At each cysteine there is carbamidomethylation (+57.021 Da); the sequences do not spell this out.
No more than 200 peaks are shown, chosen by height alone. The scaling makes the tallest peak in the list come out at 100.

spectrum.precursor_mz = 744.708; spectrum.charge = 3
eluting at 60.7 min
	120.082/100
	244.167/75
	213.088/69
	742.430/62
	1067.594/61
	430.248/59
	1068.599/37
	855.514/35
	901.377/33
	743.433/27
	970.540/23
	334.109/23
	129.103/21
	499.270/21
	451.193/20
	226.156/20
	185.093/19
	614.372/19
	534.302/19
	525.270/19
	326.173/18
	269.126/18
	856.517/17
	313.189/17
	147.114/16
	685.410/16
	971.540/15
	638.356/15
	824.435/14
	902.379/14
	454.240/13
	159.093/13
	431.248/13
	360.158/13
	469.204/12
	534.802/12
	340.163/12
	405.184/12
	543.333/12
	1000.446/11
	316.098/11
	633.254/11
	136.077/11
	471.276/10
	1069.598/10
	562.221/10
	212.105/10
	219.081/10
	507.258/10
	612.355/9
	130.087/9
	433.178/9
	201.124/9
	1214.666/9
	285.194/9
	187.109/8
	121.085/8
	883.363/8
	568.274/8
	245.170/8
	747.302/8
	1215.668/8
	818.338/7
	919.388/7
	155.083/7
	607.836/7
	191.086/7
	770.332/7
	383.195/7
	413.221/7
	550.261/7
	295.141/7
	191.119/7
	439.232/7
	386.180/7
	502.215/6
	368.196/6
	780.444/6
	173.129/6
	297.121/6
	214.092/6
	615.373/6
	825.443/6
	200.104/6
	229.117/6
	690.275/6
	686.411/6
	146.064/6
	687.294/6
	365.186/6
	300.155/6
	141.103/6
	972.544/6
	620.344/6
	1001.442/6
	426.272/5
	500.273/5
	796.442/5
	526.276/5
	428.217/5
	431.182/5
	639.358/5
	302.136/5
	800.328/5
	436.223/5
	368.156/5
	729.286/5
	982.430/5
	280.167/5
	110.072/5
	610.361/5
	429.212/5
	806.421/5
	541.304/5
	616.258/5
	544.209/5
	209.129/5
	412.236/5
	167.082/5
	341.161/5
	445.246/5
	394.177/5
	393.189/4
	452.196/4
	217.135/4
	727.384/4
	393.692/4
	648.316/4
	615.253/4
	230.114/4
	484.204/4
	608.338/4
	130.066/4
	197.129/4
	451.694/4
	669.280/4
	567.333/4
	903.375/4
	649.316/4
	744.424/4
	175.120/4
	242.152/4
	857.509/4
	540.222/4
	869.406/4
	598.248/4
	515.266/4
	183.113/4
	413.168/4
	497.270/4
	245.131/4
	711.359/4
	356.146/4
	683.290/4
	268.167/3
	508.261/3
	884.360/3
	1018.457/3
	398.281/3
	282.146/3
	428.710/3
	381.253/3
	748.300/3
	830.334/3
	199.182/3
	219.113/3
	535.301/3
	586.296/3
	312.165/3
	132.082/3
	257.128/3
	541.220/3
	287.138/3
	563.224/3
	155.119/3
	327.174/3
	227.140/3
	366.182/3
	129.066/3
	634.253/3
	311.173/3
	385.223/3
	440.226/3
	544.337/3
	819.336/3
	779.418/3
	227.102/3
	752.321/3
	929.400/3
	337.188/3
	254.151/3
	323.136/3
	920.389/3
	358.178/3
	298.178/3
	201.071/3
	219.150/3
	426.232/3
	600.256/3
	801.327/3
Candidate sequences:
1) MSDVEAGGATVFPDLGAAIWPK	99%
PTMs: none | Calculated monoisotopic mass: 2231.0933 Da | Matched intensity: 68% | Backbone bonds with an ion: 20 of 21 | Taxon: Homo sapiens | Observed mass: 2231.102 Da | Residues the ladder does not order: M1-S2
Identified fragments: y1 = 147.11, y2 = 244.17, y3 = 430.25, y4 = 543.33, y5 = 614.37, y6 = 685.41, y7 = 742.43, y8 = 855.51, y9 = 970.54, y10 = 1067.59, y10++ = 534.30, y11 = 1214.67, y11++ = 607.84, b2 = 219.08, b3 = 334.11, b4 = 433.18, b5 = 562.22, b6 = 633.25, b7 = 690.28, b8 = 747.30, b9 = 818.34, b10 = 919.39, b11 = 1018.46, y1-H2O = 129.10, y1-NH3 = 130.09, y2-H2O = 226.16, y2-NH3 = 227.14, y3-H2O = 412.24, y3-NH3 = 413.22, b2-H2O = 201.07, b3-H2O = 316.10, b5-H2O = 544.21, b6-H2O = 615.25, b8-H2O = 729.29, b9-H2O = 800.33, b10-H2O = 901.38, b11-H2O = 1000.45, a2 = 191.09, a4 = 405.18, AG internal = 129.07, TV-CO internal = 173.13, TV-H2O internal = 183.11, PD-CO internal = 185.09, GAA internal = 200.10, TV internal = 201.12, GAT-H2O internal = 212.11, PD internal = 213.09, FP-CO internal = 217.14, GAT internal = 230.11, LGA internal = 242.15, FP internal = 245.13, AGGA internal = 257.13, VEA-H2O internal = 282.15, GGAT internal = 287.14, VEA internal = 300.16, SDV internal = 302.14, LGAA internal = 313.19, PDL internal = 326.17, FPD internal = 360.16, PDLG internal = 383.20, SDVE internal = 431.18, TVFP internal = 445.25, PDLGAA internal = 525.27, imm(F) = 120.08, imm(W) = 159.09, imm(F) isotope = 121.09, PD internal isotope = 214.09, y2 isotope = 245.17, PDL internal isotope = 327.17, y3 isotope = 431.25, PDLGAA internal isotope = 526.28, y10++ isotope = 534.80, y10++ 2nd isotope = 535.30, y4 isotope = 544.34, b5 isotope = 563.22, y11++ isotope = 608.34, y5 isotope = 615.37, b6 isotope = 634.25, y6 isotope = 686.41, y7 isotope = 743.43, b8 isotope = 748.30, b9-H2O isotope = 801.33, b9 isotope = 819.34, y8 isotope = 856.52, b10-H2O isotope = 902.38, b10-H2O 2nd isotope = 903.38, b10 isotope = 920.39, y9 isotope = 971.54, y9 2nd isotope = 972.54, b11-H2O isotope = 1001.44, y10 isotope = 1068.60, y10 2nd isotope = 1069.60, y11 isotope = 1215.67

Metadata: Species: Homo sapiens. Fragmentation was done with HCD.